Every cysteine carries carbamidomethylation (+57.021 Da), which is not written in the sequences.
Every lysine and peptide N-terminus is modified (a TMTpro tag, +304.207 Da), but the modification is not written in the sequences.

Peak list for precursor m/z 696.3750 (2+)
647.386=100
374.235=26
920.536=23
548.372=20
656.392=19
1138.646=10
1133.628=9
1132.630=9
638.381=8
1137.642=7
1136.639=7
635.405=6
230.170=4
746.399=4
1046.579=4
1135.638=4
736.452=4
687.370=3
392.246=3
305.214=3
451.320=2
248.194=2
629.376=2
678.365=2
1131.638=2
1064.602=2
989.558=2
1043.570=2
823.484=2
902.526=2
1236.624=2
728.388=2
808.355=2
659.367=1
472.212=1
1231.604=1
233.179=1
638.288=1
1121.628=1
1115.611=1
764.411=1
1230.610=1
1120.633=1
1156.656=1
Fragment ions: y(1) = 451.320 | y(2) = 548.372 | y(3) = 635.405 | y(4) = 736.452 | y(5) = 823.484 | y(6) = 920.536 | b(1) = 472.212 | y(6)-H2O = 902.526 | b(3)-H2O = 638.288 | b(4)-H3PO4 = 659.367 | b(5)-H3PO4 = 746.399 | parent-H3PO4++ = 647.386 | parent-H2O++ = 687.370 | cleaved tag = 305.214
Ranking:
1) S[+79.9663]PSTSPK | 0.99
Modified residues: phosphorylation on S1
Backbone bonds with an ion: 6 of 6
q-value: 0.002
Source protein: Transmembrane protein 209 (TMEM209, Q96SK2)
Residues: 147-153
Species: Homo sapiens
Order taken from the database: none

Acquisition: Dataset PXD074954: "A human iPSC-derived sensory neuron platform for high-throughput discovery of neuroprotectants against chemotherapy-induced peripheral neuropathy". Species of origin: Homo sapiens. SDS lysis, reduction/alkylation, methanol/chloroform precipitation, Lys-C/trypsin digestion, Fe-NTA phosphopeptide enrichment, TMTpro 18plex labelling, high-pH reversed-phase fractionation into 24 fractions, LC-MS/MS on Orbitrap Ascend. Cleaved with trypsin. Instrument used: Orbitrap Ascend. Fragmentation used: HCD.